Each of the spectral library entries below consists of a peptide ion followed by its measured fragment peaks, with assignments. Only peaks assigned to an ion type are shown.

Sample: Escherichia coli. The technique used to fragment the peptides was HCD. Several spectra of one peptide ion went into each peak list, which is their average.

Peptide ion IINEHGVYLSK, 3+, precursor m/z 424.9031
102.056 10.5 = imm E
110.072 60.4 = imm H
129.103 100.0 = y_1-H2O
130.087 48.3 = y_1-NH3
136.076 39.5 = imm Y
147.113 66.6 = y_1
199.181 83.9 = a_2
216.135 24.3 = y_2-H2O
227.176 10.0 = b_2
234.145 82.1 = y_2
294.157 7.7 = int. HGV
320.161 16.6 = int. GVY
339.167 9.5 = int. INE-H2O
347.230 18.0 = y_3
357.178 13.9 = int. INE
363.142 12.6 = int. NEH-H2O
381.152 14.2 = int. NEH
402.225 55.9 = y_7++
438.174 12.2 = int. NEHG
457.220 10.9 = int. HGVY
457.741 14.4 = y_8-H2O++
466.746 7.4 = y_8++
494.237 7.3 = int. INEH
510.294 23.0 = y_4
515.256 13.3 = y_9-NH3++
523.768 46.6 = y_9++
580.310 30.7 = y_10++
609.362 7.5 = y_5
666.384 57.1 = y_6
803.443 37.6 = y_7
926.474 9.9 = b_8
932.485 10.7 = y_8
1046.527 8.0 = y_9
Certainty: confident

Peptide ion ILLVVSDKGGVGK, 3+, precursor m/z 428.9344
129.103 33.9 = y_1-H2O
130.087 7.2 = y_1-NH3
147.114 12.9 = y_1
171.150 19.1 = int. VV-CO
185.166 65.9 = int. LV-CO
186.125 3.5 = y_2-H2O
187.109 3.7 = y_2-NH3
199.146 7.5 = int. VV
199.182 100.0 = a_2
204.136 10.8 = y_2
213.161 41.4 = int. LV
227.177 57.1 = b_2
244.131 2.7 = int. DK
312.230 2.7 = int. LVV
326.246 7.3 = int. LLV
340.262 2.4 = b_3
342.217 2.2 = y_4-H2O
360.227 3.5 = y_4
374.206 13.3 = y_8++
414.736 3.2 = y_9-H2O++
417.249 15.4 = y_5
423.741 32.5 = y_9++
464.267 2.7 = y_10-H2O++
473.275 20.3 = y_10++
529.818 15.8 = y_11++
545.348 15.6 = y_6
586.359 4.8 = y_12++
660.371 9.8 = y_7
729.394 4.3 = y_8-H2O
747.404 53.4 = y_8
828.464 5.9 = y_9-H2O
846.473 58.2 = y_9
945.542 15.3 = y_10
Certainty: confident

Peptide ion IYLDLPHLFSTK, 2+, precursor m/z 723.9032
110.072 10.5 = imm H
120.082 22.5 = imm F
129.103 24.7 = y_1-H2O
130.087 7.9 = y_1-NH3
136.077 64.7 = imm Y
147.114 16.0 = y_1
183.151 5.7 = int. LP-CO
211.146 9.0 = int. LP
235.121 11.0 = int. PH
248.163 4.4 = y_2
249.162 100.0 = a_2
277.157 64.1 = b_2
326.175 4.6 = int. DLP
335.195 7.6 = y_3
342.205 9.6 = int. LDL
390.242 4.3 = b_3
392.184 25.4 = int. YLD
415.236 8.8 = y_7++
463.236 4.4 = int. DLPH
471.777 4.2 = y_8++
477.275 4.8 = a_4
482.265 12.7 = y_4
505.269 19.0 = b_4
582.310 4.2 = int. PHLFS
585.834 10.2 = y_10++
595.351 12.2 = y_5
667.366 8.8 = y_11++
714.398 3.7 = y_6-H2O
732.409 9.8 = y_6
811.451 5.9 = y_7-H2O
829.462 78.6 = y_7
942.549 20.1 = y_8
1057.575 32.2 = y_9
1170.661 38.5 = y_10
1333.726 7.5 = y_11
Certainty: confident